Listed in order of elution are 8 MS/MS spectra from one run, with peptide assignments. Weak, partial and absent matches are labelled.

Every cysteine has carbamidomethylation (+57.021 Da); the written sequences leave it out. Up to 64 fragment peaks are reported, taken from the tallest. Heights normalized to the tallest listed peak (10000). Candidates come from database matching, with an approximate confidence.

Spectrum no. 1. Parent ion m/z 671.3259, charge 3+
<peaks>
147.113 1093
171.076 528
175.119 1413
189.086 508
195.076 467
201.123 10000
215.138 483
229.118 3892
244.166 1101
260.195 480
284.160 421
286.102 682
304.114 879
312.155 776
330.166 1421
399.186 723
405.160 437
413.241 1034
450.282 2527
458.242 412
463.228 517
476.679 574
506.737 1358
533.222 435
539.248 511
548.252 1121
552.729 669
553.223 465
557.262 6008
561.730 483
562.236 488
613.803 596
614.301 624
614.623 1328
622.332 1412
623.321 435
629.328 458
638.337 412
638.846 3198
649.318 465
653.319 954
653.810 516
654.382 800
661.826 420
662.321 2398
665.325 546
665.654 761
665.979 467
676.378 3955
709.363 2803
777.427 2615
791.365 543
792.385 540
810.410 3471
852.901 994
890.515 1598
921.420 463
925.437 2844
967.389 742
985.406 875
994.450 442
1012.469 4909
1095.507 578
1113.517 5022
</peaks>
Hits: {"[+42.0106]-KHNNCMASHLTPAVYAR": "30%"}
Assigned peaks:
<peaks>
147.113 1093 ?
171.076 528 ?
175.119 1413 y(1)
189.086 508 ?
195.076 467 ?
201.123 10000 ?
215.138 483 ?
229.118 3892 ?
244.166 1101 ?
260.195 480 ?
284.160 421 ?
286.102 682 ?
304.114 879 ?
312.155 776 ?
330.166 1421 ?
399.186 723 ?
405.160 437 b(6)-H2O²⁺
413.241 1034 ?
450.282 2527 ?
458.242 412 ?
463.228 517 ?
476.679 574 ?
506.737 1358 ?
533.222 435 ?
539.248 511 ?
548.252 1121 ?
552.729 669 b(9)-H2O²⁺
553.223 465 b(9)-NH3²⁺
557.262 6008 ?
561.730 483 b(9)²⁺
562.236 488 b(9)²⁺ isotope
613.803 596 ?
614.301 624 ?
614.623 1328 y(16)³⁺
622.332 1412 ?
623.321 435 ?
629.328 458 ?
638.337 412 ?
638.846 3198 ?
649.318 465 ?
653.319 954 ?
653.810 516 ?
654.382 800 ?
661.826 420 ?
662.321 2398 ?
665.325 546 precursor-H2O³⁺
665.654 761 precursor-NH3³⁺
665.979 467 ?
676.378 3955 y(6)
709.363 2803 ?
777.427 2615 y(7)
791.365 543 ?
792.385 540 ?
810.410 3471 ?
852.901 994 y(15)²⁺
890.515 1598 y(8)
921.420 463 y(16)²⁺
925.437 2844 ?
967.389 742 b(8)-H2O
985.406 875 b(8)
994.450 442 ?
1012.469 4909 ?
1095.507 578 ?
1113.517 5022 ?
</peaks>

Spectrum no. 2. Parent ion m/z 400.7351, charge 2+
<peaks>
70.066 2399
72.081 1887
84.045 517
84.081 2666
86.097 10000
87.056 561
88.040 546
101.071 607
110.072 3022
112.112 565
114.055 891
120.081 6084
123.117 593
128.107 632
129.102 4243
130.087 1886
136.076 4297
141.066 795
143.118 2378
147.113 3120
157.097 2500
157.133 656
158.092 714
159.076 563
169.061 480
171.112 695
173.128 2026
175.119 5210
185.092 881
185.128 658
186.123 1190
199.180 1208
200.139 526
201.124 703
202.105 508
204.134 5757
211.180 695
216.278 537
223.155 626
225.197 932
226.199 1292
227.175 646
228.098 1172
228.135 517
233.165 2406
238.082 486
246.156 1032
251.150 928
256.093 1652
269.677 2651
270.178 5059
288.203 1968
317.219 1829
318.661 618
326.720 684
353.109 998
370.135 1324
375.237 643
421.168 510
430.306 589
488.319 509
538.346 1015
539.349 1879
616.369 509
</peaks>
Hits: {"[+26.0157]-SAQLLSR": "45%", "SQPLSLR": "5%"}
More than one peptide fits the precursor and some of the fragments.
Assigned peaks (best match):
<peaks>
70.066 2399 ?
72.081 1887 ?
84.045 517 imm(Q-NH3)
84.081 2666 ?
86.097 10000 imm(L/I)
87.056 561 ?
88.040 546 ?
101.071 607 imm(Q)
110.072 3022 ?
112.112 565 ?
114.055 891 b(1)
120.081 6084 ?
123.117 593 ?
128.107 632 ?
129.102 4243 ?
130.087 1886 ?
136.076 4297 ?
141.066 795 ?
143.118 2378 ?
147.113 3120 ?
157.097 2500 a(2)
157.133 656 ?
158.092 714 y(1)-NH3
159.076 563 ?
169.061 480 ?
171.112 695 ?
173.128 2026 ?
175.119 5210 y(1)
185.092 881 b(2)
185.128 658 ?
186.123 1190 ?
199.180 1208 ?
200.139 526 ?
201.124 703 ?
202.105 508 ?
204.134 5757 ?
211.180 695 ?
216.278 537 ?
223.155 626 ?
225.197 932 ?
226.199 1292 ?
227.175 646 ?
228.098 1172 ?
228.135 517 ?
233.165 2406 ?
238.082 486 ?
246.156 1032 ?
251.150 928 ?
256.093 1652 ?
269.677 2651 ?
270.178 5059 ?
288.203 1968 ?
317.219 1829 ?
318.661 618 ?
326.720 684 ?
353.109 998 ?
370.135 1324 ?
375.237 643 y(3)
421.168 510 ?
430.306 589 ?
488.319 509 y(4)
538.346 1015 ?
539.349 1879 ?
616.369 509 ?
</peaks>

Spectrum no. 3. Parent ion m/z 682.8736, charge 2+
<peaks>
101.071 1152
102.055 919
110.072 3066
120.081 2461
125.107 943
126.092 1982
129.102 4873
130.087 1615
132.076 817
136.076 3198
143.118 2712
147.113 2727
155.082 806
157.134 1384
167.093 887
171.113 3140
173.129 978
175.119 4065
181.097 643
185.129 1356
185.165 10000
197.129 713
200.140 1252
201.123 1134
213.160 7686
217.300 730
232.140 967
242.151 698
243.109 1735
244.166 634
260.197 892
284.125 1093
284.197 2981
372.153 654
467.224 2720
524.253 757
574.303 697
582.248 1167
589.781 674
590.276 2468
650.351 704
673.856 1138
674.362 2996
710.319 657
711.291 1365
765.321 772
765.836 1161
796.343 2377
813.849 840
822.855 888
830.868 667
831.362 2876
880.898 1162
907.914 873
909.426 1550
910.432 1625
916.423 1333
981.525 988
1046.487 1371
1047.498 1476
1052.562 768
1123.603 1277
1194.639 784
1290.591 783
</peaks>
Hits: {"[+42.0106]-KAAATTVQEYLK": "75%"}
Assigned peaks:
<peaks>
101.071 1152 imm(Q)
102.055 919 imm(E)
110.072 3066 ?
120.081 2461 ?
125.107 943 ?
126.092 1982 ?
129.102 4873 y(1)-H2O
130.087 1615 y(1)-NH3
132.076 817 ?
136.076 3198 imm(Y)
143.118 2712 a(1)
147.113 2727 y(1)
155.082 806 ?
157.134 1384 ?
167.093 887 ?
171.113 3140 b(1)
173.129 978 ?
175.119 4065 ?
181.097 643 ?
185.129 1356 ?
185.165 10000 ?
197.129 713 ?
200.140 1252 ?
201.123 1134 ?
213.160 7686 ?
217.300 730 ?
232.140 967 ?
242.151 698 b(2)
243.109 1735 ?
244.166 634 ?
260.197 892 y(2)
284.125 1093 ?
284.197 2981 ?
372.153 654 ?
467.224 2720 ?
524.253 757 ?
574.303 697 ?
582.248 1167 ?
589.781 674 ?
590.276 2468 ?
650.351 704 ?
673.856 1138 ?
674.362 2996 precursor-NH3²⁺
710.319 657 ?
711.291 1365 ?
765.321 772 ?
765.836 1161 ?
796.343 2377 ?
813.849 840 ?
822.855 888 ?
830.868 667 ?
831.362 2876 ?
880.898 1162 ?
907.914 873 ?
909.426 1550 ?
910.432 1625 ?
916.423 1333 ?
981.525 988 y(8)
1046.487 1371 ?
1047.498 1476 ?
1052.562 768 y(9)
1123.603 1277 y(10)
1194.639 784 y(11)
1290.591 783 ?
</peaks>

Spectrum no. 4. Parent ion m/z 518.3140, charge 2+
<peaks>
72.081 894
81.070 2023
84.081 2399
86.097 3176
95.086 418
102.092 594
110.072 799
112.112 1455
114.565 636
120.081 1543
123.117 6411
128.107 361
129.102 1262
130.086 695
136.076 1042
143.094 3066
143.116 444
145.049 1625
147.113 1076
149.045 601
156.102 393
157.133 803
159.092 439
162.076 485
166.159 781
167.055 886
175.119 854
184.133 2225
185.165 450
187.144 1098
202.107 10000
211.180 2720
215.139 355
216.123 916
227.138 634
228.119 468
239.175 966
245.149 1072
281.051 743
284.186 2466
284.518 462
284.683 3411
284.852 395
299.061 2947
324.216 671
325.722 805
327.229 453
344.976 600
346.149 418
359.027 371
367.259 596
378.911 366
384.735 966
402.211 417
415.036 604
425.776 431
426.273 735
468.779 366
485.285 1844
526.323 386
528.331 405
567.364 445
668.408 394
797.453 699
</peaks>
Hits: not identified

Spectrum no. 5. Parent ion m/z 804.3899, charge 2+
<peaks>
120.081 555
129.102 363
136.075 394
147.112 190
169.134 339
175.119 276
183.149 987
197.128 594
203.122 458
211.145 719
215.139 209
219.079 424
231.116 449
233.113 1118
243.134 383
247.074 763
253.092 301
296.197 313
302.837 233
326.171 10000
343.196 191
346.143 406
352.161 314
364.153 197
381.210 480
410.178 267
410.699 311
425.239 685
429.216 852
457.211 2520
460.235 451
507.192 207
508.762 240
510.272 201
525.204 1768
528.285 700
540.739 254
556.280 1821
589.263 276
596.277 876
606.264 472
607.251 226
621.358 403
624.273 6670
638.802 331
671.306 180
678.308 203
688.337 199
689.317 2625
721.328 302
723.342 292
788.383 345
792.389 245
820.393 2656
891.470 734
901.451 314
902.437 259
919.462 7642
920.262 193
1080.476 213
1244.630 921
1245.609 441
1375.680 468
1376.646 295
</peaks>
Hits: {"GSQHDVPVVPLDMVD": "99%"}
Cleavages seen: 9 of 14 | Cleavage: one end was not made by the enzyme
Assigned peaks:
<peaks>
120.081 555 ?
129.102 363 ?
136.075 394 ?
147.112 190 ?
169.134 339 int(VP-CO)
175.119 276 ?
183.149 987 int(PL-CO)
197.128 594 int(VP)
203.122 458 int(MV-CO)
211.145 719 int(PL)
215.139 209 ?
219.079 424 int(DM-CO)
231.116 449 int(MV)
233.113 1118 y(2)
243.134 383 ?
247.074 763 int(DM)
253.092 301 int(HD)
296.197 313 int(VPV)
302.837 233 ?
326.171 10000 int(PLD)
343.196 191 ?
346.143 406 y(3)-H2O
352.161 314 b(7)-H2O²⁺
364.153 197 y(3)
381.210 480 ?
410.178 267 b(4)
410.699 311 b(8)²⁺
425.239 685 int(VPLD)
429.216 852 ?
457.211 2520 int(PLDM)
460.235 451 b(9)²⁺
507.192 207 b(5)-H2O
508.762 240 b(10)²⁺
510.272 201 ?
525.204 1768 b(5)
528.285 700 ?
540.739 254 ?
556.280 1821 int(PLDMV)
589.263 276 ?
596.277 876 a(6)
606.264 472 b(6)-H2O
607.251 226 b(6)-NH3
621.358 403 int(PVVPLD)
624.273 6670 b(6)
638.802 331 ?
671.306 180 y(6)-H2O
678.308 203 ?
688.337 199 b(13)²⁺
689.317 2625 y(6)
721.328 302 b(7)
723.342 292 ?
788.383 345 y(7)
792.389 245 ?
820.393 2656 b(8)
891.470 734 a(9)
901.451 314 b(9)-H2O
902.437 259 b(9)-NH3
919.462 7642 b(9)
920.262 193 ?
1080.476 213 ?
1244.630 921 b(12)
1245.609 441 ?
1375.680 468 ?
1376.646 295 ?
</peaks>

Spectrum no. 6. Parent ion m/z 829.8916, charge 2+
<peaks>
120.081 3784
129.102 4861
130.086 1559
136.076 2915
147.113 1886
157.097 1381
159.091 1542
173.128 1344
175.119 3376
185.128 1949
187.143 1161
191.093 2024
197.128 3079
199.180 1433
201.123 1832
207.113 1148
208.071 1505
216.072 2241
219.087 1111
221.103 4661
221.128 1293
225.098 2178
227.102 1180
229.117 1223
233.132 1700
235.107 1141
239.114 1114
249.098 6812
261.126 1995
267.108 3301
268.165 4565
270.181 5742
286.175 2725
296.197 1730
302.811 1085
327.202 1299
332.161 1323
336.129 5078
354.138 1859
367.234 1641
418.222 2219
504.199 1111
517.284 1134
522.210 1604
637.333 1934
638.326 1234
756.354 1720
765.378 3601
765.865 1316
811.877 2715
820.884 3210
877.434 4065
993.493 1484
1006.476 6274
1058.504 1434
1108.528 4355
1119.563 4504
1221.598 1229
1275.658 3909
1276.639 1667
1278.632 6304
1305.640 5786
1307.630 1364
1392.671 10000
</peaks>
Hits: {"[+42.0106]-SHSWLESCIVGWR": "90%"}
Cleavages seen: 8 of 12
Assigned peaks:
<peaks>
120.081 3784 ?
129.102 4861 int(VG-CO)
130.086 1559 ?
136.076 2915 ?
147.113 1886 ?
157.097 1381 int(VG)
159.091 1542 imm(W)
173.128 1344 ?
175.119 3376 y(1)
185.128 1949 ?
187.143 1161 ?
191.093 2024 ?
197.128 3079 ?
199.180 1433 ?
201.123 1832 ?
207.113 1148 ?
208.071 1505 ?
216.072 2241 ?
219.087 1111 ?
221.103 4661 ?
221.128 1293 ?
225.098 2178 int(HS)
227.102 1180 ?
229.117 1223 ?
233.132 1700 ?
235.107 1141 ?
239.114 1114 a(2)
249.098 6812 b(2)-H2O
261.126 1995 ?
267.108 3301 b(2)
268.165 4565 ?
270.181 5742 int(IVG)
286.175 2725 ?
296.197 1730 ?
302.811 1085 ?
327.202 1299 ?
332.161 1323 ?
336.129 5078 b(3)-H2O
354.138 1859 b(3)
367.234 1641 ?
418.222 2219 y(3)
504.199 1111 ?
517.284 1134 y(4)
522.210 1604 b(4)-H2O
637.333 1934 ?
638.326 1234 ?
756.354 1720 ?
765.378 3601 ?
765.865 1316 ?
811.877 2715 ?
820.884 3210 precursor-H2O²⁺
877.434 4065 y(7)
993.493 1484 ?
1006.476 6274 y(8)
1058.504 1434 ?
1108.528 4355 ?
1119.563 4504 y(9)
1221.598 1229 ?
1275.658 3909 ?
1276.639 1667 ?
1278.632 6304 ?
1305.640 5786 y(10)
1307.630 1364 ?
1392.671 10000 y(11)
</peaks>

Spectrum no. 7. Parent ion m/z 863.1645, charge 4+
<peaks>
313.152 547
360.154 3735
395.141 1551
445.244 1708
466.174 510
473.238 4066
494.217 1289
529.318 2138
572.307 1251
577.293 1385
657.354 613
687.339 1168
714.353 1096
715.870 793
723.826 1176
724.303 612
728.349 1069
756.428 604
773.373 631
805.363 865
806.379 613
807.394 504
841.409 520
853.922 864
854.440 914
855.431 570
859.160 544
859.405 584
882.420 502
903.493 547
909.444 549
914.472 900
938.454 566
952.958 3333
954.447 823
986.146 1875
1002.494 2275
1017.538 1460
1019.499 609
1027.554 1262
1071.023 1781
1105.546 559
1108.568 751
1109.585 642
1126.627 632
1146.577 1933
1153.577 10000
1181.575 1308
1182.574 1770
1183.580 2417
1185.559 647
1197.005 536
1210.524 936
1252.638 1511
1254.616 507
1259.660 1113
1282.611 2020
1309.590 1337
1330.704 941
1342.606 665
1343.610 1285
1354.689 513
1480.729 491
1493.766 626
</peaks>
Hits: {"[+26.0157]-HACVPVDFEEVHVSSNADEEDIRNAIMAIR": "30%"}
Assigned peaks:
<peaks>
313.152 547 ?
360.154 3735 ?
395.141 1551 ?
445.244 1708 ?
466.174 510 ?
473.238 4066 ?
494.217 1289 b(4)
529.318 2138 y(9)²⁺
572.307 1251 ?
577.293 1385 ?
657.354 613 ?
687.339 1168 ?
714.353 1096 y(19)³⁺
715.870 793 y(12)²⁺
723.826 1176 b(12)²⁺
724.303 612 ?
728.349 1069 ?
756.428 604 ?
773.373 631 ?
805.363 865 b(7)
806.379 613 ?
807.394 504 ?
841.409 520 ?
853.922 864 ?
854.440 914 ?
855.431 570 ?
859.160 544 ?
859.405 584 ?
882.420 502 y(23)³⁺
903.493 547 ?
909.444 549 y(16)²⁺
914.472 900 ?
938.454 566 ?
952.958 3333 y(17)²⁺
954.447 823 ?
986.146 1875 y(26)³⁺
1002.494 2275 y(18)²⁺
1017.538 1460 ?
1019.499 609 ?
1027.554 1262 ?
1071.023 1781 y(19)²⁺
1105.546 559 ?
1108.568 751 ?
1109.585 642 ?
1126.627 632 ?
1146.577 1933 ?
1153.577 10000 ?
1181.575 1308 ?
1182.574 1770 ?
1183.580 2417 ?
1185.559 647 ?
1197.005 536 b(21)²⁺
1210.524 936 b(10)
1252.638 1511 ?
1254.616 507 ?
1259.660 1113 ?
1282.611 2020 ?
1309.590 1337 b(11)
1330.704 941 ?
1342.606 665 ?
1343.610 1285 ?
1354.689 513 ?
1480.729 491 ?
1493.766 626 ?
</peaks>

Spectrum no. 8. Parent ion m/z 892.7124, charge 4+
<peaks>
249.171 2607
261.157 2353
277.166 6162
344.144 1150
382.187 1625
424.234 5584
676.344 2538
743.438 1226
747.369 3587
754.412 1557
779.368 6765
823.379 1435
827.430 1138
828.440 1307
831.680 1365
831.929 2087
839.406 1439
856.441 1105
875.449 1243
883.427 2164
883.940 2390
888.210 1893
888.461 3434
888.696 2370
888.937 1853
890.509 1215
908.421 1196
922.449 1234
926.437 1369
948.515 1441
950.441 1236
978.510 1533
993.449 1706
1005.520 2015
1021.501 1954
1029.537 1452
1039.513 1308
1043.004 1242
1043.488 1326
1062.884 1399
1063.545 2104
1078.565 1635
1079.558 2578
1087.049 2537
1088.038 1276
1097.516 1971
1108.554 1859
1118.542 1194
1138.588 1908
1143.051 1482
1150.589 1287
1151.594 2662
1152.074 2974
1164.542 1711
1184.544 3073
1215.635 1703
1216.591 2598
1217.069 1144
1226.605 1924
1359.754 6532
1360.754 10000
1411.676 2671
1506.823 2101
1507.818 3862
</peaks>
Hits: no confident match

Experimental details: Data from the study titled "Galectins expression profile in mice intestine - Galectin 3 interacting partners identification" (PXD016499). Sample origin: Mus musculus. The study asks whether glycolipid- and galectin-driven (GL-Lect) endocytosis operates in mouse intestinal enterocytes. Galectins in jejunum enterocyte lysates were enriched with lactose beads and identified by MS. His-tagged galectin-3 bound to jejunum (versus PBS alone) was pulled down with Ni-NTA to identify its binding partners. Sample conditions: strain: C57BL/6; material: jejunum enterocytes. The peptides result from digestion with trypsin. Fragment ions were generated by HCD.